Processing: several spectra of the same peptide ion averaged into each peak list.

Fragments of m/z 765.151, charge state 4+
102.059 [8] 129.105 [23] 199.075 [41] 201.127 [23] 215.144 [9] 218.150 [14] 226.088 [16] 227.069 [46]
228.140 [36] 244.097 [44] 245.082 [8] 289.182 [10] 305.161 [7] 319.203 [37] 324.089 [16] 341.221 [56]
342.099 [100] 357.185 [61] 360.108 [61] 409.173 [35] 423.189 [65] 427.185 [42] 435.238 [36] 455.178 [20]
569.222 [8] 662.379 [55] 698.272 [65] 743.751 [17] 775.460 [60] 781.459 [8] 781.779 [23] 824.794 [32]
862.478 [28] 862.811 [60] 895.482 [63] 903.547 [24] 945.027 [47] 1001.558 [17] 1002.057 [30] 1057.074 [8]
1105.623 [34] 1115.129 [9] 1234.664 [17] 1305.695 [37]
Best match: EDDLNEIVQLVGKDALAESDKITLETAK 99%
Elemental formula: C131H221N33O50
Share of listed intensity explained: 79%
Source protein: V-type proton ATPase catalytic subunit A (P49087)
Location: 427-454
Protein's organism: Zea mays
Peak annotations: {"342.10": "b3-H2O", "698.27": "b6-H2O", "895.48": "y17^2", "357.19": "int LNE", "360.11": "b3", "862.81": "y24^3 iso1", "775.46": "y7", "341.22": "int IVQ", "662.38": "y6", "945.03": "y18^2", "227.07": "b2-H2O", "244.10": "int NE", "319.20": "y3", "1305.70": "y12", "228.14": "int LN", "1105.62": "y10", "1002.06": "y19^2 iso1", "862.48": "y24^3", "903.55": "y8", "129.11": "y1-H2O", "201.13": "y2-NH3", "455.18": "b4-H2O", "1001.56": "y19^2", "743.75": "y21^3", "1234.66": "y11", "226.09": "int NE-H2O", "218.15": "y2", "215.14": "int IT", "1115.13": "y21^2", "102.06": "a1", "569.22": "b5-H2O", "1057.07": "y20-NH3^2", "245.08": "b2", "781.46": "y22^3"}

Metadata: The biological material was derived from Zea mays. The fragmentation method was CID.